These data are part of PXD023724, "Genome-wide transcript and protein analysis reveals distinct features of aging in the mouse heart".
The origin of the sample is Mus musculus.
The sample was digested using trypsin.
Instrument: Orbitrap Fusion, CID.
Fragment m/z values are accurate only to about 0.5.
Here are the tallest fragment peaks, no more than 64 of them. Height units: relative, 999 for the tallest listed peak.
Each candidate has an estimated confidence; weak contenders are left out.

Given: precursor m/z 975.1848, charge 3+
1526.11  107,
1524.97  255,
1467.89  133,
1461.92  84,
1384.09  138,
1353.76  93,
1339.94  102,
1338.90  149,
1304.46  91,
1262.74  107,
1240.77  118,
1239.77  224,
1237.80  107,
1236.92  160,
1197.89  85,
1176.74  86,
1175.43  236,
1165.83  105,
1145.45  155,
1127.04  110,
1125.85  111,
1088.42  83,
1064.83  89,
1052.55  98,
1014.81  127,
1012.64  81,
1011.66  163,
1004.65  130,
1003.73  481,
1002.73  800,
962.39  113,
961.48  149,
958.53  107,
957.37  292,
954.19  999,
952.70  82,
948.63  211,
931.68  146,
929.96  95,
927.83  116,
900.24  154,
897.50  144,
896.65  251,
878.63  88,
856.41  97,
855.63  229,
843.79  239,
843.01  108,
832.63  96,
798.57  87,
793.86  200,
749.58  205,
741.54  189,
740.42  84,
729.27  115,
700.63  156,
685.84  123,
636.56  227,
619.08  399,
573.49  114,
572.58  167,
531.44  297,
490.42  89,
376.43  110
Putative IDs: {"(+229.16)-SITPLGGFPHYGEVNNDFIM(+15.99)LK(+229.16)": 0.99}
Mods: a TMT 6/10/11-plex tag on the N-terminus, oxidation on M20 and a TMT 6/10/11-plex tag on K22; Formula: C129[13C]8H209N29[15N]2O37S; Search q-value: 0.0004; From protein: Large ribosomal subunit protein uL3-like (Rpl3l, E9PWZ3); Position in protein: 313-334; Species: Mus musculus; Precursor neutral mass: 2922.533 Da
Assigned peaks: {"376.43": "y1", "636.56": "y3", "749.58": "y4", "896.65": "y5", "1011.66": "y6", "1125.85": "y7", "1239.77": "y8", "1338.90": "y9", "1467.89": "y10", "1524.97": "y11", "961.48": "y14 2+", "1304.46": "y21 2+", "531.44": "b3", "741.54": "b5", "798.57": "b6", "855.63": "b7", "1002.73": "b8", "1236.92": "b10", "619.08": "b10 2+", "700.63": "b11 2+", "729.27": "b12 2+", "793.86": "b13 2+", "843.01": "b14 2+", "900.24": "b15 2+", "957.37": "b16 2+", "1014.81": "b17 2+", "1088.42": "b18 2+", "878.63": "y5-H2O", "952.70": "y14-H2O 2+", "897.50": "y5 isotope", "1003.73": "b8 isotope", "1012.64": "y6 isotope", "1237.80": "b10 isotope", "1240.77": "y8 isotope", "1339.94": "y9 isotope", "1526.11": "y11 isotope"}